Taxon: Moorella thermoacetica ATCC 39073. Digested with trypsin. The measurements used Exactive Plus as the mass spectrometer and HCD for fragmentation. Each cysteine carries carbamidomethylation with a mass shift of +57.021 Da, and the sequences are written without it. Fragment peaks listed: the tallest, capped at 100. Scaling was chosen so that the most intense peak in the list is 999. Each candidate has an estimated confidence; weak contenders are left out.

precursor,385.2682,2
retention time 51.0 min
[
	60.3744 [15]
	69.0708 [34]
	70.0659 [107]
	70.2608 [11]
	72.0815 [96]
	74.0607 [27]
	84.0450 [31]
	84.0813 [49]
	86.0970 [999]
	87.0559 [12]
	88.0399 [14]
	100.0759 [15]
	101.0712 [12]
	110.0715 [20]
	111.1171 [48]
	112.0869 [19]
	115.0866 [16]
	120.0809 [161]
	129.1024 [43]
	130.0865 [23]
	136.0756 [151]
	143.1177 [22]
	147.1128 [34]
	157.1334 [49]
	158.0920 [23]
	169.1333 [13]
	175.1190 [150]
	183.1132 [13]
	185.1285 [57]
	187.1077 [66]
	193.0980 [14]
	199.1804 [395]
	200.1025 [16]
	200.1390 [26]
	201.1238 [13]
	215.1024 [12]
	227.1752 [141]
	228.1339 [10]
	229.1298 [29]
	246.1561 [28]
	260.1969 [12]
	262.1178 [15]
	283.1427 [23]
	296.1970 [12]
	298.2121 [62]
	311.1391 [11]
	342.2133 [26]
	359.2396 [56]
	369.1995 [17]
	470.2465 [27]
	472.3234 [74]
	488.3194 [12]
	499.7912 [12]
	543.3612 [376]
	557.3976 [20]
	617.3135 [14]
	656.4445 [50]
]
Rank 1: LLAILAR
Reliability: 0.95
Not ruled out: LLALLAR 0.05
PTMs: none | Elemental formula: C36H68N10O8 | Error: -0.4 ppm | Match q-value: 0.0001 | Neutral mass: 768.522 Da
What each peak is (first sequence):
175.12,y1
246.16,y2
359.24,y3
472.32,y4
543.36,y5
656.44,y6
227.18,b2
298.21,b3
158.09,y1-NH3
229.13,y2-NH3
342.21,y3-NH3
199.18,a2
157.13,int. LA-CO
185.13,int. LA
86.10,immonium L/I
112.09,immonium R-NH3